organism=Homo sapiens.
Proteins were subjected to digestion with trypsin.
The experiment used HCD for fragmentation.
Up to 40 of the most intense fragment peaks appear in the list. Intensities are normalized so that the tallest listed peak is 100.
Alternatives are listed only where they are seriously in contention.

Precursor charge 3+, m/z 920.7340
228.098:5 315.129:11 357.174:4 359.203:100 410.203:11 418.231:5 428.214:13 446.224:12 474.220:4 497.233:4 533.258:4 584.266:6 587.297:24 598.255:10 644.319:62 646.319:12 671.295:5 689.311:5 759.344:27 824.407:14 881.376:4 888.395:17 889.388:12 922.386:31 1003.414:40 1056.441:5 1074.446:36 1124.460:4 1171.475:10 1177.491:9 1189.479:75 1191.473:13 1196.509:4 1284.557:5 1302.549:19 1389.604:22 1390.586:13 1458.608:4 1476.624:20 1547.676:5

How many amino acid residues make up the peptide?
29 residues in total.

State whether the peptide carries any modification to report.
Modifications to report: none.

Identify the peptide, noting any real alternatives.
ASSSLSSSSSSSSAASSLDADEDGPMPSR 99%

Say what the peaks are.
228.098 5 b3-18
315.129 11 b4-18
357.174 4 ?
359.203 100 y3
410.203 11 ?
418.231 5 a5
428.214 13 b5-18
446.224 12 b5
474.220 4 ?
497.233 4 ?
533.258 4 b6
584.266 6 ?
587.297 24 y5
598.255 10 ?
644.319 62 y6
646.319 12 ?
671.295 5 ?
689.311 5 b8-18
759.344 27 y7
824.407 14 ?
881.376 4 b10
888.395 17 y8
889.388 12 ?
922.386 31 ?
1003.414 40 y9
1056.441 5 y10-18
1074.446 36 y10
1124.460 4 b13-18
1171.475 10 y11-18
1177.491 9 ?
1189.479 75 y11
1191.473 13 ?
1196.509 4 ?
1284.557 5 b15
1302.549 19 y12
1389.604 22 y13
1390.586 13 ?
1458.608 4 b17
1476.624 20 y14
1547.676 5 y15